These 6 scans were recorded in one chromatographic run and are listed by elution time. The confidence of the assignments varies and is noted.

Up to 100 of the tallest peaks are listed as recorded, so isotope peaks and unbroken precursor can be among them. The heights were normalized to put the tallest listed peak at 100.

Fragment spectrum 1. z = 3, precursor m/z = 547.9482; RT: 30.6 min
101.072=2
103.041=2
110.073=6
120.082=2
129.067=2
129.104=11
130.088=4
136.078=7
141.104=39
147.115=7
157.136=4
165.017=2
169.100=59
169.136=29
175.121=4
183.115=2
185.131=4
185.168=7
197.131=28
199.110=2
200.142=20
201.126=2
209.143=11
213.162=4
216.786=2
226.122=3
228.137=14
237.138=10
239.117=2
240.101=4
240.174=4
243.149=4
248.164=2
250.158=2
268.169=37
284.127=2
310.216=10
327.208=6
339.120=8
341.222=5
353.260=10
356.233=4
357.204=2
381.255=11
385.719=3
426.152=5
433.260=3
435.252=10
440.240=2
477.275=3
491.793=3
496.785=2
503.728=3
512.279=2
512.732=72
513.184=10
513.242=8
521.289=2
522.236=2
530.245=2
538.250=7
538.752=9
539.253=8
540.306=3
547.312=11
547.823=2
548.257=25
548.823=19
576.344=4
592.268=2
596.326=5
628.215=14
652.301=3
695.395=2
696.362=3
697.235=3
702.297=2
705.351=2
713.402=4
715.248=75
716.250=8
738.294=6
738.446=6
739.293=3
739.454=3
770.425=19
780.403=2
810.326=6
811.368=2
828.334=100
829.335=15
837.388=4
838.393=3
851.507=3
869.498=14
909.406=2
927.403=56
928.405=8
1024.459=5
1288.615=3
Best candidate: FTDFPYVGVWSPPK at M+2 (40%); alternatively other (60%)
Precursor neutral mass: 1640.823 Da (M+2 peak)
Annotation: immonium F (120.082) | y1-H2O (129.104) | y1-NH3 (130.088) | immonium Y (136.078) | y1 (147.115) | y3 (341.222) | y6 2+ (357.204) | y7 2+ (385.719) | y8 2+ (435.252) | y5-H2O (596.326) | y6-H2O (695.395) | y12 2+ (696.362) | y6 (713.402) | y7 (770.425) | y8 (869.498)

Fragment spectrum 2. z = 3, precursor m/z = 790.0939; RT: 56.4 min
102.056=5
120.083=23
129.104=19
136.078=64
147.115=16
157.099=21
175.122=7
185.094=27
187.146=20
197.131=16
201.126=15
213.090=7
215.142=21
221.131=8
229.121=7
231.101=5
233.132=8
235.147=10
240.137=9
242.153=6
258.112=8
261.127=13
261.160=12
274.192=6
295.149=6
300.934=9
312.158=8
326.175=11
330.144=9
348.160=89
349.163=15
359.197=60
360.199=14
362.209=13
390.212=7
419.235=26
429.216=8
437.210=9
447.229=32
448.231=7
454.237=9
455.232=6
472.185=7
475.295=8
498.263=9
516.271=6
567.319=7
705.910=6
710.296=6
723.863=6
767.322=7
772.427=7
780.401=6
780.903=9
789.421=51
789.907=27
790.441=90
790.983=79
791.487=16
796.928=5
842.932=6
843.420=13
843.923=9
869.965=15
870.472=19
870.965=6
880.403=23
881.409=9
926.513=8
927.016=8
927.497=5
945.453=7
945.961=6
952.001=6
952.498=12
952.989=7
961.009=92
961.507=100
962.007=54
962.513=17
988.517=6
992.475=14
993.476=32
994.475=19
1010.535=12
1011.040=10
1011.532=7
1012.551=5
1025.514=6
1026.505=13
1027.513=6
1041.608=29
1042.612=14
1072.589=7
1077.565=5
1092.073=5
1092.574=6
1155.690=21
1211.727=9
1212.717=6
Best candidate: LTETAIFADSPHELGIVTIPDK at M+1 (90%)
Chemical formula: C107H171N25O35
Share of listed intensity explained: 16%
Cleavages seen: 6 of 21
Organism: Carnobacterium maltaromaticum
Precursor neutral mass: 2367.260 Da (M+1 peak)
Annotation: immonium E (102.056) | immonium F (120.083) | y1-H2O (129.104) | y1 (147.115) | a2 (187.146) | b2-H2O (197.131) | b2 (215.142) | b3-H2O (326.175) | y3 (359.197) | y3 M+1 (360.199) | b5-H2O (498.263) | b5 (516.271) | y16 2+ (869.965) | y16 2+ M+1 (870.472) | y17 2+ (926.513) | y17 2+ M+1 (927.016) | y19 2+ (1012.551)

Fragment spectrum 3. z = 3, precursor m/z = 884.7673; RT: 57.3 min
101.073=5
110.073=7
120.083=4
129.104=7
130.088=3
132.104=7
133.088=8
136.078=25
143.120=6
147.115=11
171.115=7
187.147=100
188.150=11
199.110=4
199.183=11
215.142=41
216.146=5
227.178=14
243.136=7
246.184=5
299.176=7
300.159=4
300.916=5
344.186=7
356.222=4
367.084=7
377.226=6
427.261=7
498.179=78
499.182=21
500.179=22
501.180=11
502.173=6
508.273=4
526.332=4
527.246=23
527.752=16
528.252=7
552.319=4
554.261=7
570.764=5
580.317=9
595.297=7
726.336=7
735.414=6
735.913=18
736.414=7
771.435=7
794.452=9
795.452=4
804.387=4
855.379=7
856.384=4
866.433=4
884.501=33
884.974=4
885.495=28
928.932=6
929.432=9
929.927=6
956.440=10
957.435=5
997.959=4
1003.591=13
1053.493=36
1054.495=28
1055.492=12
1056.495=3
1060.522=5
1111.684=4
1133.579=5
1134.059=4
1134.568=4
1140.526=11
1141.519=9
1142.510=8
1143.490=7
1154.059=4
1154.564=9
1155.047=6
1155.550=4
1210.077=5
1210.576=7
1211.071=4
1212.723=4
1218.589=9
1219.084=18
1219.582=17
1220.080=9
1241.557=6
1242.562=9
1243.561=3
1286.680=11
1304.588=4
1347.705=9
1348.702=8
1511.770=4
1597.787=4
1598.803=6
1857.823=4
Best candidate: TLESLLHPGLN[Deamidated]GDYSPTEMSMMVK at M+1 (90%)
Chemical formula: C114H183N27O39S3
Share of listed intensity explained: 57%
Cleavages seen: 14 of 23
Organism: Carnobacterium maltaromaticum
Precursor neutral mass: 2651.280 Da (M+1 peak)
Annotation: immonium H (110.073) | y1-H2O (129.104) | y1-NH3 (130.088) | immonium Y (136.078) | int GL-CO (143.120) | y1 (147.115) | int GL (171.115) | a2 (187.147) | a2 M+1 (188.150) | int PT (199.110) | int LL-CO (199.183) | b2 (215.142) | b2 M+1 (216.146) | int LL (227.178) | int LE (243.136) | y2 (246.184) | b3 (344.186) | y3 (377.226) | y4 (508.273) | y9 2+ (527.246) | y9 2+ M+1 (527.752) | y9 2+ M+2 (528.252) | y10 2+ (570.764) | b11-NH3 2+ (580.317) | y5 (595.297) | y6 (726.336) | b7 (794.452) | b7 M+1 (795.452) | y7 (855.379) | y7 M+1 (856.384) | y17 2+ (929.432) | y17 2+ M+1 (929.927) | y8 (956.440) | y8 M+1 (957.435) | y18 2+ (997.959) | y9 (1053.493) | y9 M+1 (1054.495) | y9 M+2 (1055.492) | y9 M+3 (1056.495) | y10 (1140.526) | y10 M+1 (1141.519) | y21 2+ (1154.564) | y22-H2O 2+ (1210.077) | y22-H2O 2+ M+1 (1210.576) | y22-H2O 2+ M+2 (1211.071) | y22 2+ (1219.084) | y22 2+ M+1 (1219.582) | y22 2+ M+2 (1220.080) | b14 (1511.770) | b15 (1598.803) | y17 (1857.823)

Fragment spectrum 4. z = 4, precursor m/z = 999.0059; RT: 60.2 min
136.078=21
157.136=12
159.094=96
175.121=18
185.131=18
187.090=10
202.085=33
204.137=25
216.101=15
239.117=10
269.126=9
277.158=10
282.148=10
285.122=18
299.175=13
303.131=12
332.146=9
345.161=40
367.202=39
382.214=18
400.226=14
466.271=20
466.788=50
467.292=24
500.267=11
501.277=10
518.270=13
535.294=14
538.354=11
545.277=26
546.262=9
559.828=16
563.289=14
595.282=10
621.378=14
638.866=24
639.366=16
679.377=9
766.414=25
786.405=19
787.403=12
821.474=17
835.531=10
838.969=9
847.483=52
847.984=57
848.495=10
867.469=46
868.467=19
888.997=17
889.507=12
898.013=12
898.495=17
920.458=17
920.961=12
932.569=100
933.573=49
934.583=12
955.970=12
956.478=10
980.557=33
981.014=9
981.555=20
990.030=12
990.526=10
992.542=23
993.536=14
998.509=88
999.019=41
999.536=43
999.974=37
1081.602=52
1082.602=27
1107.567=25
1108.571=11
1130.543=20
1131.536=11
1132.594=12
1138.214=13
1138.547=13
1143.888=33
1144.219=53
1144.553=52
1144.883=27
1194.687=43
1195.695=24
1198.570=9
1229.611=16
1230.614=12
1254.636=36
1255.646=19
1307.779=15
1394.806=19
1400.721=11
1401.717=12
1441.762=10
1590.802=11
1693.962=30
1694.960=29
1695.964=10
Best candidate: LANTYPNADLILSHWGTVDAPQM[Oxidation]NVFN[Deamidated]GNPADLLHR at M+1 (90%)
Chemical formula: C177H267N49O55S
Share of listed intensity explained: 23%
Cleavages seen: 12 of 35
Organism: Carnobacterium maltaromaticum
Precursor neutral mass: 3991.994 Da (M+1 peak)
Annotation: immonium Y (136.078) | a2 (157.136) | immonium W (159.094) | y1 (175.121) | b2 (185.131) | int GNP (269.126) | b3-NH3 (282.148) | b3 (299.175) | int WGT (345.161) | b4-H2O (382.214) | b4 (400.226) | a5 (535.294) | y4 (538.354) | b5-H2O (545.277) | b5-NH3 (546.262) | b5 (563.289) | y7 (821.474) | y16 2+ (920.458) | y16 2+ M+1 (920.961) | y17 2+ (955.970) | y17 2+ M+1 (956.478) | y9 (992.542) | y10 (1107.567) | y10 M+1 (1108.571) | y11 (1254.636) | y11 M+1 (1255.646)

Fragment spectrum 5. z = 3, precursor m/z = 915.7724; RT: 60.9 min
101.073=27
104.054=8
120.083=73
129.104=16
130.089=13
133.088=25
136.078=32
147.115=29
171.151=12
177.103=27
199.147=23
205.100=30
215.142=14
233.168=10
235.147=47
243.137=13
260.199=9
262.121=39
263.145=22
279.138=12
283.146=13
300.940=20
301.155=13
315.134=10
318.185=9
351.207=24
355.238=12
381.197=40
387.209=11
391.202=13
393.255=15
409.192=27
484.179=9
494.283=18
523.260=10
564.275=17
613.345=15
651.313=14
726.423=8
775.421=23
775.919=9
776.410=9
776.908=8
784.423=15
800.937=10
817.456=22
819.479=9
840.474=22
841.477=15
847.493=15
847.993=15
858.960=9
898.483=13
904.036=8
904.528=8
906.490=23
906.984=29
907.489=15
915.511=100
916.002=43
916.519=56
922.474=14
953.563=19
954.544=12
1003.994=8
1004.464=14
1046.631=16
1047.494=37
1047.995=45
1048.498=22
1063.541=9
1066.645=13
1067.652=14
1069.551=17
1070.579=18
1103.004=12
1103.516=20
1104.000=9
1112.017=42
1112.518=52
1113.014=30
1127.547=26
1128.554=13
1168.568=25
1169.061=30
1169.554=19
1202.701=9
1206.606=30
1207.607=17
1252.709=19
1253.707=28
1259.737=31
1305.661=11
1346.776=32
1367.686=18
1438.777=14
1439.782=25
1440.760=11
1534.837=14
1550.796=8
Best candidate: no confident match
Precursor neutral mass: 2744.295 Da

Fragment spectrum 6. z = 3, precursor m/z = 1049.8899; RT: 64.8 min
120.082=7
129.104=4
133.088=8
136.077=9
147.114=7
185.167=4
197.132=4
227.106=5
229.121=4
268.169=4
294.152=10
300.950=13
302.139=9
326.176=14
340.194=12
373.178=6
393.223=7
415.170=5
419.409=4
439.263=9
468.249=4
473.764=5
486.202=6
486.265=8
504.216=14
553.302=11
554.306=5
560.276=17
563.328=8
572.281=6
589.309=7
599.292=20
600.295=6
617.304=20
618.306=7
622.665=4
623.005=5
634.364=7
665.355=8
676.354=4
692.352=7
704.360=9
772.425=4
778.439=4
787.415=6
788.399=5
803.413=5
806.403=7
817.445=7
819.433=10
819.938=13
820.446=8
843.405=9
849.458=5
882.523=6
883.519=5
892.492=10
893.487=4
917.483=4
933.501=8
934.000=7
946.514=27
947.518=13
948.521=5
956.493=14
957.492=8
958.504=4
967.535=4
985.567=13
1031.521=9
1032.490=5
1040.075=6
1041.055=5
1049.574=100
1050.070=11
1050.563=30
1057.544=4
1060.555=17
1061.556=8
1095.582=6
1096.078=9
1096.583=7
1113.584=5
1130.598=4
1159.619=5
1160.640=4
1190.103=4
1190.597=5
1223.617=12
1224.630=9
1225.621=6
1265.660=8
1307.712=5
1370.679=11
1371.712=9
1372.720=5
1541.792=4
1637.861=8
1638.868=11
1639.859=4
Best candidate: MATEALPEIPVEINPGLFYNPSQAGLVM[Oxidation]K at M+2 (95%)
Chemical formula: C142H225N33O43S2
Share of listed intensity explained: 50%
Cleavages seen: 15 of 28
Organism: Carnobacterium maltaromaticum
Precursor neutral mass: 3146.648 Da (M+2 peak)
Annotation: immonium F (120.082) | y1-H2O (129.104) | immonium Y (136.077) | y1 (147.114) | int PGL (268.169) | y2 (294.152) | int ATE (302.139) | int PVE (326.176) | int ATEA (373.178) | y3 (393.223) | b4-H2O (415.170) | int EIPV (439.263) | y9 2+ (473.764) | b5-H2O (486.202) | b5 (504.216) | int PVEIN (553.302) | int PVEIN M+1 (554.306) | y5 (563.328) | a6 (589.309) | b6-H2O (599.292) | b6-H2O M+1 (600.295) | b6 (617.304) | b6 M+1 (618.306) | y6 (634.364) | int PEIPVE (665.355) | int PGLFYN (692.352) | y15 2+ (819.433) | y15 2+ M+1 (819.938) | y15 2+ M+2 (820.446) | b8 (843.405) | y8 (849.458) | y9 (946.514) | y9 M+1 (947.518) | y9 M+2 (948.521) | b9 (956.493) | b9 M+1 (957.492) | b9 M+2 (958.504) | y10 (1060.555) | y10 M+1 (1061.556) | y20 2+ (1095.582) | y20 2+ M+1 (1096.078) | y20 2+ M+2 (1096.583) | y11-CH4SO (1159.619) | y11 (1223.617) | y11 M+1 (1224.630) | y12 (1370.679) | y15 (1637.861) | y15 M+1 (1638.868) | y15 M+2 (1639.859)

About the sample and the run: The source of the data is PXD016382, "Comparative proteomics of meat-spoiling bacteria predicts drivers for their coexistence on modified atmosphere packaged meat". Experimental condition: material: bacterial cells; medium: meat simulation medium; time: exponential growth phase. Proteolytic enzyme: trypsin. The instrument in this experiment was Q Exactive HF-X; ions were fragmented by HCD.